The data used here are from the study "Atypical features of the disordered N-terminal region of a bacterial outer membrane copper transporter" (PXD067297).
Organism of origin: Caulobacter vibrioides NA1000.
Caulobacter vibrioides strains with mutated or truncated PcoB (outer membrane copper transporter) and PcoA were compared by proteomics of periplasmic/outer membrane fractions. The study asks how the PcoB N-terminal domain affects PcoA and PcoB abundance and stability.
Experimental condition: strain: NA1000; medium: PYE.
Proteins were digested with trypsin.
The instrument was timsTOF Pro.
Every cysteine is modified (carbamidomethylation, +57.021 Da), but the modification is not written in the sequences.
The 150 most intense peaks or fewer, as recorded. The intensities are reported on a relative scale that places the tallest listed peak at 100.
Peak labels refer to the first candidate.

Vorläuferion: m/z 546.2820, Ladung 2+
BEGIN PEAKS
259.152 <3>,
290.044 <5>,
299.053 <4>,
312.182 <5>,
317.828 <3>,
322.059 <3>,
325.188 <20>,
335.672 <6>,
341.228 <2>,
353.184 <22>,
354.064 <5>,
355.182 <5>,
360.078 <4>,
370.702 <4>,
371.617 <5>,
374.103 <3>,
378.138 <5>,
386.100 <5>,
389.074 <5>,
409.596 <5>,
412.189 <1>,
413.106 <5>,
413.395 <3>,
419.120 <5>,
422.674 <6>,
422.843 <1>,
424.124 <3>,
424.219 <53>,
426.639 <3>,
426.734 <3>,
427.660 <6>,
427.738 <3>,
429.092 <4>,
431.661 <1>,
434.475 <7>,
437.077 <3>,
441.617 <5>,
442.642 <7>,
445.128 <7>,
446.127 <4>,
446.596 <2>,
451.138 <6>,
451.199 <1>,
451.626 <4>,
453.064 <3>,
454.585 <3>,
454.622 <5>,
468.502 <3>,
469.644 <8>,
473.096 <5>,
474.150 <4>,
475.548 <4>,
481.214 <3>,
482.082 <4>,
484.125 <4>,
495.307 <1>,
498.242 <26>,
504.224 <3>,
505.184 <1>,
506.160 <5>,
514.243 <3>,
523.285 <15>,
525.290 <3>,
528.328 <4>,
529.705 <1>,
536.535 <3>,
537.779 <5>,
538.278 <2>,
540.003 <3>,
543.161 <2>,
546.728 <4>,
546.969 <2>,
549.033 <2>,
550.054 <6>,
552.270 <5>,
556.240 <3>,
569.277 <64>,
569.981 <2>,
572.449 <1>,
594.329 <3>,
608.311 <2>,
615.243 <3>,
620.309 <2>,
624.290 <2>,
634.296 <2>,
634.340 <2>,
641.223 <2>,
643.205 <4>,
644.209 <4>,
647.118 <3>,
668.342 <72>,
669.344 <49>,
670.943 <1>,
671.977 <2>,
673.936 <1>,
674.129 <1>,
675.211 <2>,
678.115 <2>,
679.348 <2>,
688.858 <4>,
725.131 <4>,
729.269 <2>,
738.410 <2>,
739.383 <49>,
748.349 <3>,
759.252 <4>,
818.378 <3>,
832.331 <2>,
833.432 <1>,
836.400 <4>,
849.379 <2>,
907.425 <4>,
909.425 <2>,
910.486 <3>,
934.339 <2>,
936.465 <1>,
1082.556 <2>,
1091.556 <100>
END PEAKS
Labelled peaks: 312.182 [y2] | 325.188 [a4] | 353.184 [b4] | 424.219 [b5] | 426.734 [y8^2] | 481.214 [y4-NH3] | 498.242 [y4] | 523.285 [b6] | 537.779 [p-NH3^2] | 538.278 [p-NH3^2+i] | 569.277 [y5] | 594.329 [b7] | 668.342 [y6] | 669.344 [y6+i] | 739.383 [y7] | 1091.556 [p]
Plausible peptides:
1. (-17.03)-QAGLAVAGEHR 99%
Modifications: cyclisation to pyroglutamate on the N-terminus | Chemical formula: C46H74N16O15 | Calculated mass: 1090.5520 Da | Mass error: -2.3 ppm | Matched intensity: 59% | Bond coverage: 6 of 10 | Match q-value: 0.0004 | Organism: Caulobacter vibrioides | Precursor neutral mass: 1090.549 Da | Order taken from the database: Q1-G3, G8-E9, H10-R11